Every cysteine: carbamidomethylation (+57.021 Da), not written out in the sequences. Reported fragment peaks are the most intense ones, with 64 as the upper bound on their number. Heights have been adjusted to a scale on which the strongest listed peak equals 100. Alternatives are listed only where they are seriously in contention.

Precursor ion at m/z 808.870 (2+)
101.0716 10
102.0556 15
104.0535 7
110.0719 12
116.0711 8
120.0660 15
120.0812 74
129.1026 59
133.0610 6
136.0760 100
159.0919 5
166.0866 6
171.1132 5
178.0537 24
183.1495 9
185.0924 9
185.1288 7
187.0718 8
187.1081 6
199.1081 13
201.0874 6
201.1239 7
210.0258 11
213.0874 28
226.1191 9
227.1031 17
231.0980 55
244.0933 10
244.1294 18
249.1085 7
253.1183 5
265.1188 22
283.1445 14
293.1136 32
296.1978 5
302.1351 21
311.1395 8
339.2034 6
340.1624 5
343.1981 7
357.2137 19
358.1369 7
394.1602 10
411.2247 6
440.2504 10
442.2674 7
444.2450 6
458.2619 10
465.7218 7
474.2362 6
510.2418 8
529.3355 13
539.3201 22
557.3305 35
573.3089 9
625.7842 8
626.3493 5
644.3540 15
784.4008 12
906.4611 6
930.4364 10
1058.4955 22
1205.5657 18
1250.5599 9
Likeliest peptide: KLAEMAGNDQFYET
Conf.: very high, 99%
Chemical formula: C70H105N17O25S
Cleavages seen: 7 of 13
Matched peaks: 120.0660 is y1, 249.1085 is y2, 442.2674 is b4, 573.3089 is b5, 930.4364 is b9, 465.7218 is b9^2+, 1058.4955 is b10, 1205.5657 is b11, 102.0556 is y1-H2O, 231.0980 is y2-H2O, 394.1602 is y3-H2O, 296.1978 is b3-NH3, 358.1369 is internal NDQ, 101.0716 is Q immonium, 104.0535 is M immonium, 120.0812 is F immonium, 136.0760 is Y immonium

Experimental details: Source organism: Macrostomum lignano. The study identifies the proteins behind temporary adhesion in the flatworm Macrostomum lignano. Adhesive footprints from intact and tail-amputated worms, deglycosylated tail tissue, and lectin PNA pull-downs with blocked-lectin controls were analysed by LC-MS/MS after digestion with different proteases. Conditions of this sample: strain: DV1; material: tail tissue; extract: deglycosylated. The peptides come from proteins digested with Lys-N. The spectra come from Q Exactive, and fragmentation was by HCD.